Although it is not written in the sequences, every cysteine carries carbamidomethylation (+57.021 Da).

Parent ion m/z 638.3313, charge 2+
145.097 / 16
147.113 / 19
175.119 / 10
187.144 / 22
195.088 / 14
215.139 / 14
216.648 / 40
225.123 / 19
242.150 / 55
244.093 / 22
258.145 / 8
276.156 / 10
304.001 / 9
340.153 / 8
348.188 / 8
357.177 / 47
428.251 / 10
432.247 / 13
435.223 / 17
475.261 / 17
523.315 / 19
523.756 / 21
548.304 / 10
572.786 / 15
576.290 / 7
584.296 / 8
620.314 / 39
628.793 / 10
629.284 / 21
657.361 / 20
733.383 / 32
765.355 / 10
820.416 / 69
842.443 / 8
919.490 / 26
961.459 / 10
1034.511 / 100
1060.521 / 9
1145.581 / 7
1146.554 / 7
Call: LQDVSGQLSNSK
Assignment confidence: very high, 99%
Lower-ranked matches: none
Modified residues: none
Chemical formula: C52H90N16O21
Monoisotopic mass: 1274.6466 Da
Protein: Bromodomain-containing protein 2 (BRD3, F1MMU3)
Location: 668-679
Organism: Bos taurus
Precursor neutral mass: 1274.648 Da
Labelled peaks: 147.113 [y1], 348.188 [y3], 435.223 [y4], 548.304 [y5], 733.383 [y7], 820.416 [y8], 919.490 [y9], 1034.511 [y10], 242.150 [b2], 357.177 [b3], 572.786 [y11-H2O(2+)], 225.123 [b2-NH3], 340.153 [b3-NH3], 244.093 [int QD]

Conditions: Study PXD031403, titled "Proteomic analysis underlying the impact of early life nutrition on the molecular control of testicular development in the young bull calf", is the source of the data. Biological source: Bos taurus. The proteins were cleaved with trypsin. The instrument was Q Exactive, and the fragmentation method was HCD.